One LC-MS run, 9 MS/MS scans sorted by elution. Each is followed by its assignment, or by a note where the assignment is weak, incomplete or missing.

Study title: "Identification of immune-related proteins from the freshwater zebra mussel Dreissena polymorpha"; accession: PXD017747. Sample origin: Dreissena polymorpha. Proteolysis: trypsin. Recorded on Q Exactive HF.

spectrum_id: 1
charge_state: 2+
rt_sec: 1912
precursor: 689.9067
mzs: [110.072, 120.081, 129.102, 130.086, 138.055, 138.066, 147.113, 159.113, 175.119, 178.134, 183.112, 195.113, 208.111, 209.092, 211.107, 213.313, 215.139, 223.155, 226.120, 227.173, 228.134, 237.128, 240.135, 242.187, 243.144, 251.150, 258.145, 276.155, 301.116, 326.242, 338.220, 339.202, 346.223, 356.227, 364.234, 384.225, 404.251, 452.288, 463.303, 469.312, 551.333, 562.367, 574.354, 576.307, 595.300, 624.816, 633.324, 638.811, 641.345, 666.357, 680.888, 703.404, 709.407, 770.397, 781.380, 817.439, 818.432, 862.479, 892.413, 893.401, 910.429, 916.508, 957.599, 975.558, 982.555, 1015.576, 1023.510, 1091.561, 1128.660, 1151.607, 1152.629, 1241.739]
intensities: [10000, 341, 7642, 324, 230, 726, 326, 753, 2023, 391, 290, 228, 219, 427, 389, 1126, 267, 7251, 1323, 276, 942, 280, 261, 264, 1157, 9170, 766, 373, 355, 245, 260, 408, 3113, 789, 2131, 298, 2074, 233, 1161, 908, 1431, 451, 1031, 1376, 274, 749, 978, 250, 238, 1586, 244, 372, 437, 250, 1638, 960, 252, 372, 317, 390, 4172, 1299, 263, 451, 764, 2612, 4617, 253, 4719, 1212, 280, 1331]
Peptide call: HLIVVNEGIKEK
Confidence: 0.75
Competing matches: none in contention
Interpreted peaks: y1 at 147.113; y2 at 276.155; y3 at 404.251; y5 at 574.354; y6 at 703.404; y7 at 817.439; y8 at 916.508; y9 at 1015.576; y10 at 1128.660; y11 at 1241.739; b2 at 251.150; b3 at 364.234; b4 at 463.303; b5 at 562.367; b8 at 862.479; b9 at 975.558; y1-H2O at 129.102; y1-NH3 at 130.086; y2-H2O at 258.145; b3-H2O at 346.223; a2 at 223.155; int. LI at 227.173; int. IK at 242.187; int. NEG at 301.116; int. LIV at 326.242; imm(H) at 110.072

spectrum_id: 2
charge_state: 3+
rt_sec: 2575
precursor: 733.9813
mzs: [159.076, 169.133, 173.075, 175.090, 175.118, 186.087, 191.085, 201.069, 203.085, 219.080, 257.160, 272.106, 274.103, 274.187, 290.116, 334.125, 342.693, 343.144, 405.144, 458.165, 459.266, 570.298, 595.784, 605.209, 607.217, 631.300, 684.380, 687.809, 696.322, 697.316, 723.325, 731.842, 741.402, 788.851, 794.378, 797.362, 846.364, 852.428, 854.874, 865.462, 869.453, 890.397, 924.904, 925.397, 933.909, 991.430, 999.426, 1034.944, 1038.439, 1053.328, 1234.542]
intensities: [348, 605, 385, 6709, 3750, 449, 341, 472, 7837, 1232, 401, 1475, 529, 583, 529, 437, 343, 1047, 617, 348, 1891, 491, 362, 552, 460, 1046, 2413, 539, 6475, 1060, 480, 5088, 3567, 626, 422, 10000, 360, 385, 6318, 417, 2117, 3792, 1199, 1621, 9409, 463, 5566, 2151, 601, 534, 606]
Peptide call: none found

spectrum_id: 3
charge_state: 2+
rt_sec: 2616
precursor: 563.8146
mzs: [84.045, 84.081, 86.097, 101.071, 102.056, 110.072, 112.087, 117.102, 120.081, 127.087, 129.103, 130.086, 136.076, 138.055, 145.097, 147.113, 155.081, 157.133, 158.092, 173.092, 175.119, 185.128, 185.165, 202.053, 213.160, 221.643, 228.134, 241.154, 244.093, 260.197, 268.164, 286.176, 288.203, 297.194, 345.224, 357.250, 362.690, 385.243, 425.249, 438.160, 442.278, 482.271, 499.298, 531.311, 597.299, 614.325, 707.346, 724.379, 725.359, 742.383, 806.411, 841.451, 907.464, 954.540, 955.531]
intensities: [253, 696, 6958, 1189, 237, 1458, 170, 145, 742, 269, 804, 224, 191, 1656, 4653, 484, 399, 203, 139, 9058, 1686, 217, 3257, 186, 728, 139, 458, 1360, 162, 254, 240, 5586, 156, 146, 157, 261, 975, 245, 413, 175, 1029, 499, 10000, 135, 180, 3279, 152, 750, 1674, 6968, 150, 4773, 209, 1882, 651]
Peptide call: TALVQN(deam)GPGLR
Confidence: 0.99
Competing matches: none in contention
Interpreted peaks: y1 at 175.119; y2 at 288.203; y3 at 345.224; y4 at 442.278; y5 at 499.298; y6 at 614.325; y7 at 742.383; y8 at 841.451; y9 at 954.540; b2 at 173.092; b3 at 286.176; b4 at 385.243; y1-NH3 at 158.092; y4-NH3 at 425.249; y5-NH3 at 482.271; y6-NH3 at 597.299; y7-NH3 at 725.359; b2-H2O at 155.081; b3-H2O at 268.164; a2 at 145.097; a4 at 357.250; int. AL-CO at 157.133; int. AL at 185.128; int. LV-CO at 185.165; int. LV at 213.160; int. VQ at 228.134; int. QN(deam) at 244.093; imm(Q-NH3) at 84.045; imm(L/I) at 86.097; imm(Q) at 101.071; imm(R-NH3) at 112.087

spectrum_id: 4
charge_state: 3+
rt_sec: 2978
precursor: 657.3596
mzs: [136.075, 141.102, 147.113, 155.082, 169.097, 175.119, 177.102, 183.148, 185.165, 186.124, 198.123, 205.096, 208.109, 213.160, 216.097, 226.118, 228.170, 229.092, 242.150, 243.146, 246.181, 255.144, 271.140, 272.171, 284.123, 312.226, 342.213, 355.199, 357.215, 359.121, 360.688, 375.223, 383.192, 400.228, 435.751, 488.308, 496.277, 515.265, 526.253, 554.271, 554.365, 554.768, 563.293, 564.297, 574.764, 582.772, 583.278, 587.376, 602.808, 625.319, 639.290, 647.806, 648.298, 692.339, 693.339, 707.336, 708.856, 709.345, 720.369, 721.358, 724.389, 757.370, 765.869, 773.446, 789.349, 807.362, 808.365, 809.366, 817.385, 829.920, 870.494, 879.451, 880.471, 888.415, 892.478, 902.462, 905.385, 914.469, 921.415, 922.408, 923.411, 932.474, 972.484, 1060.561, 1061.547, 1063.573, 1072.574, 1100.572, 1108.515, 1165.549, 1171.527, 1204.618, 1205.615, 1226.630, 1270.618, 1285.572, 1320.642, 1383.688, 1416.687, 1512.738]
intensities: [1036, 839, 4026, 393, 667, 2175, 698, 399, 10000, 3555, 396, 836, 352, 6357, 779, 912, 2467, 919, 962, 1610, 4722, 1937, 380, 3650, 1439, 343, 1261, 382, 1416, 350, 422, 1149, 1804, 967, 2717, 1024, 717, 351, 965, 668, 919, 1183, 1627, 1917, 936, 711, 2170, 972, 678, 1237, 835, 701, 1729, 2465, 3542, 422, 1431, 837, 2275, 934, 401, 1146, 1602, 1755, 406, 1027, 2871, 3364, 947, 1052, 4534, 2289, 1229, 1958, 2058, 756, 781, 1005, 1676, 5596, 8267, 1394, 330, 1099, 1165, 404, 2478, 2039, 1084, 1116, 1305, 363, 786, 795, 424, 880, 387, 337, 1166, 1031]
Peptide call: not identified

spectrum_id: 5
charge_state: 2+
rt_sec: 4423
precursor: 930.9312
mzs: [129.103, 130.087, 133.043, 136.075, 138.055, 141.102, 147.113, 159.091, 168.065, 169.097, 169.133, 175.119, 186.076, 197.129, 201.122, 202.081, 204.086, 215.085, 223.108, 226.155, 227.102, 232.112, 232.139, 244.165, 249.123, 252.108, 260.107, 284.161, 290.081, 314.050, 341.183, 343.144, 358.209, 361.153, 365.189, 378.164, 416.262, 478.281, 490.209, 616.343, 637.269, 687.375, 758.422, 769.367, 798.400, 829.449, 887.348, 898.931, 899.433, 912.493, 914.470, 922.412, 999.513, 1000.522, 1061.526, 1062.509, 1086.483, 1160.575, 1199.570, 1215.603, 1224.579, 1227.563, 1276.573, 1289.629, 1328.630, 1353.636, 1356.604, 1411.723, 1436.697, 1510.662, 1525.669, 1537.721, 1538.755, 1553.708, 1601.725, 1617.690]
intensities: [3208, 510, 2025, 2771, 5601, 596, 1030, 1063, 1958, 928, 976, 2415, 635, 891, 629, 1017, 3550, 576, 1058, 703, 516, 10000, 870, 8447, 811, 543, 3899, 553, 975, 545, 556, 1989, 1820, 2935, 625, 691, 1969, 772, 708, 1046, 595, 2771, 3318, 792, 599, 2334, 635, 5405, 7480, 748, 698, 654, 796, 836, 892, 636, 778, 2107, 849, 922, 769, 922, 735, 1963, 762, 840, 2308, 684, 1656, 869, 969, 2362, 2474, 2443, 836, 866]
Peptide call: C(cam)VTFEVEQVIEM(ox)NPK plus a sodium ion in place of a proton (+21.982 Da), site not determined
Confidence: 0.90
Competing matches: none in contention
Interpreted peaks: y1 at 147.113; y2 at 244.165; y3 at 358.209; y10 at 1224.579; y11 at 1353.636; y13 at 1601.725; b2 at 260.107; b3 at 361.153; b5 at 637.269; b7 at 887.348; b10 at 1227.563; b11 at 1356.604; b13 at 1617.690; y1-H2O at 129.103; y1-NH3 at 130.087; y2-H2O at 226.155; y3-NH3 at 341.183; y9-CH4SO at 1061.526; y11-CH4SO at 1289.629; y12-CH4SO at 1436.697; b3-H2O at 343.144; b4-H2O at 490.209; a1 at 133.043; a2 at 232.112; a10 at 1199.570; parent-CH4SO^2+ at 898.931; parent-NH3^2+ at 922.412; int. TFE at 378.164; parent-CH4SO^2+ isotope at 899.433

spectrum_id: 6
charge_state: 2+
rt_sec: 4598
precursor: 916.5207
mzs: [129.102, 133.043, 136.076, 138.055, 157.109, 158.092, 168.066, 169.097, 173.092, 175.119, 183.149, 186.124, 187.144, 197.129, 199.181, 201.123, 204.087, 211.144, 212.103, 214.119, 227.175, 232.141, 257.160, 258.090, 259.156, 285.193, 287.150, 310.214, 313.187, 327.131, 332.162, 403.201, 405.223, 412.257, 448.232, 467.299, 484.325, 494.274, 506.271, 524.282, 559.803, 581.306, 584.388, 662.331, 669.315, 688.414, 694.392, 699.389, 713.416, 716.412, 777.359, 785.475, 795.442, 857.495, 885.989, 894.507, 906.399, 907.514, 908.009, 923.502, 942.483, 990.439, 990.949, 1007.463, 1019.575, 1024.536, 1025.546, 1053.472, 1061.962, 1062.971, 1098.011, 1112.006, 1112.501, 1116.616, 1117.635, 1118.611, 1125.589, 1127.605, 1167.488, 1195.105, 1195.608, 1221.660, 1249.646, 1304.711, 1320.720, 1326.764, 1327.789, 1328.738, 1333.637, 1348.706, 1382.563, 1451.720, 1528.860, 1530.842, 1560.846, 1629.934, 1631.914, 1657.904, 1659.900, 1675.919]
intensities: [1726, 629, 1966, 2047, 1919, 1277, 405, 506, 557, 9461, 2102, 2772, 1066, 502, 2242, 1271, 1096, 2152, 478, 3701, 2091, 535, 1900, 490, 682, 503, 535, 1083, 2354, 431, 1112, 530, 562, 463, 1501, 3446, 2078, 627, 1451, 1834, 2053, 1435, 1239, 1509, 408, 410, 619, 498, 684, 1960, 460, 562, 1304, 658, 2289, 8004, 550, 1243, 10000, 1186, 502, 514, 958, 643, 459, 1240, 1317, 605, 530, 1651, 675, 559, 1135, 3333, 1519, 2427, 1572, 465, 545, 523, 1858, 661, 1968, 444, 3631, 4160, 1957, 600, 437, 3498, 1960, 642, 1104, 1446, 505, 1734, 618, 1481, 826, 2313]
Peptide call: unassigned

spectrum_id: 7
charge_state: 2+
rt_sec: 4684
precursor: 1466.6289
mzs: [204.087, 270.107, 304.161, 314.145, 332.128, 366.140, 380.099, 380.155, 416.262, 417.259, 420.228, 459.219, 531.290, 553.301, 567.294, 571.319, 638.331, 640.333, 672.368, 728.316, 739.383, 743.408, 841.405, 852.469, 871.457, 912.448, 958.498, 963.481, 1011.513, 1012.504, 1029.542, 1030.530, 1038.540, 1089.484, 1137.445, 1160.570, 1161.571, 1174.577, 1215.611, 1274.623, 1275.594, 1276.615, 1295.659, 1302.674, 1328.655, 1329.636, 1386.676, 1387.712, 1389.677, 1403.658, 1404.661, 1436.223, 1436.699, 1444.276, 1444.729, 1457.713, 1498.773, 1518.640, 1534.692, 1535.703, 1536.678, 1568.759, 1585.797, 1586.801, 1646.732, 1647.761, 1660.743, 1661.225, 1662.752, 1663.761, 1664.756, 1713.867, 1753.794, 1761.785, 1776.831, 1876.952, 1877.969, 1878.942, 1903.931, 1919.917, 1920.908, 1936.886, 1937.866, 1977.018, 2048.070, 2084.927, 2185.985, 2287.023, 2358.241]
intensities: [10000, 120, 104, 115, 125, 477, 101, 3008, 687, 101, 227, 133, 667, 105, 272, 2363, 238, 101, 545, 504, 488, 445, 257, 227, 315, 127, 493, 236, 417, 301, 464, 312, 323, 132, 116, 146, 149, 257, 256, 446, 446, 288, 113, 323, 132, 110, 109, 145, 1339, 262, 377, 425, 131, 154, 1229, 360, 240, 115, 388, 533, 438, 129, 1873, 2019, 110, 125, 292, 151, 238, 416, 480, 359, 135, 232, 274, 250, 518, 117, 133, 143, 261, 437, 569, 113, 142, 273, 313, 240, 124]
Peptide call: AMEAGGQTTFC(cam)LQMENM(ox)ASQASPGIER with an M+1 precursor
Confidence: 0.50
Competing matches: AMEAGGQ(deam)TTFC(cam)LQMENM(ox)ASQASPGIER (confidence 0.35)
Interpreted peaks (top candidate): y2 at 304.161; y5 at 571.319; y12 at 1276.615; y14 at 1536.678; y15 at 1664.756; y17 at 1937.866; y18 at 2084.927; y19 at 2185.985; y20 at 2287.023; b3 at 332.128; y5-H2O at 553.301; y6-H2O at 640.333; y14-H2O at 1518.640; y15-H2O at 1646.732; b8-H2O at 728.316; b11-NH3 at 1137.445

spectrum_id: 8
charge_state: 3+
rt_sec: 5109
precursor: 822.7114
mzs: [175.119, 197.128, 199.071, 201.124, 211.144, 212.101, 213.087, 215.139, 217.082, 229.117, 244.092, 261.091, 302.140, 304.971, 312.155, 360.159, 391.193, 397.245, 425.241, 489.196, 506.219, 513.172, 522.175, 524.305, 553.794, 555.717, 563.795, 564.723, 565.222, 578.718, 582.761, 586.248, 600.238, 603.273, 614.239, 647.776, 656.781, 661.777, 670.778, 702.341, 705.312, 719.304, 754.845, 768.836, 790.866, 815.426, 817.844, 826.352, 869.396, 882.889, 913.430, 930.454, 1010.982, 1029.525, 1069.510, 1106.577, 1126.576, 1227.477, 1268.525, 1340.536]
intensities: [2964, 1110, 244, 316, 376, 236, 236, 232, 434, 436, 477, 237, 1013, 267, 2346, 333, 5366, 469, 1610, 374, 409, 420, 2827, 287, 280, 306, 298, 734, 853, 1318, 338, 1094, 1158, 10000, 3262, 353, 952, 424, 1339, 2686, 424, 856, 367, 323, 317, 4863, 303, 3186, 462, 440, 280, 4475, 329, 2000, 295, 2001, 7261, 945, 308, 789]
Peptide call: GGESDSETIELALPVDLVPDSER plus a calcium ion in place of two protons (+37.947 Da), site not determined
Confidence: 0.90
Competing matches: none in contention
Interpreted peaks: y1 at 175.119; y3 at 391.193; y4 at 506.219; y5 at 603.273; y5^2+ at 302.140; y6 at 702.341; y7 at 815.426; y8 at 930.454; y9 at 1029.525; y10 at 1126.576; y10^2+ at 563.795; y18^2+ at 1010.982; b3 at 244.092; b12 at 1227.477; y4-NH3 at 489.196; y5-NH3 at 586.248; y8-NH3 at 913.430; int. PV at 197.128; int. ES-H2O at 199.071; int. DL-CO at 201.124; int. LP at 211.144; int. PD at 213.087; int. TI at 215.139; int. ES at 217.082; int. DL at 229.117; int. PVD at 312.155; int. LPVD at 425.241; int. PVDLV at 524.305

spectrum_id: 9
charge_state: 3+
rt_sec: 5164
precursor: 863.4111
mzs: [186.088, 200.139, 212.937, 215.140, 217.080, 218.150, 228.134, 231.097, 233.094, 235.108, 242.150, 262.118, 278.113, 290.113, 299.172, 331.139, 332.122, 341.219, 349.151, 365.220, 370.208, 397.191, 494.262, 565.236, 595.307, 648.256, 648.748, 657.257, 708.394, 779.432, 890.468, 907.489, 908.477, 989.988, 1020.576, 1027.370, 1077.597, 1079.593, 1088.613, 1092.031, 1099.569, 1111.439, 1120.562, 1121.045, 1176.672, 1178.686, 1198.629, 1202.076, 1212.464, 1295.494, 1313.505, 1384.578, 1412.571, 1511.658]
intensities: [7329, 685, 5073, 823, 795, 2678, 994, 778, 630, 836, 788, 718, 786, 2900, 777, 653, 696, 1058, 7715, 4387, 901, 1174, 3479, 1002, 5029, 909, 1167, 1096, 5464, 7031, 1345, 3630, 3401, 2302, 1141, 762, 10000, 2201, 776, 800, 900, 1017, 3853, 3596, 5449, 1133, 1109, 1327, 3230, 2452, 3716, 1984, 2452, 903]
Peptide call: NAYGGFYSSQDTVVGLQALTEFAK with a sodium ion in place of a proton (+21.982 Da) (unlocalised)
Confidence: 0.90
Competing matches: none in contention
Interpreted peaks: y2 at 218.150; y3 at 365.220; y4 at 494.262; y5 at 595.307; y6 at 708.394; y7 at 779.432; y8 at 907.489; y9 at 1020.576; y10 at 1077.597; y11 at 1176.672; y18^2+ at 989.988; y20^2+ at 1092.031; y22^2+ at 1202.076; b2 at 186.088; b3 at 349.151; b11 at 1212.464; b12 at 1313.505; b13 at 1412.571; b14 at 1511.658; y2-H2O at 200.139; y8-NH3 at 890.468; b3-H2O at 331.139; b3-NH3 at 332.122; b12-H2O at 1295.494; a13 at 1384.578; int. LT at 215.140; int. TE at 231.097; int. AY at 235.108; int. LQ at 242.150; int. GGF at 262.118; int. YGG at 278.113; int. GLQ at 299.172; int. GLQA at 370.208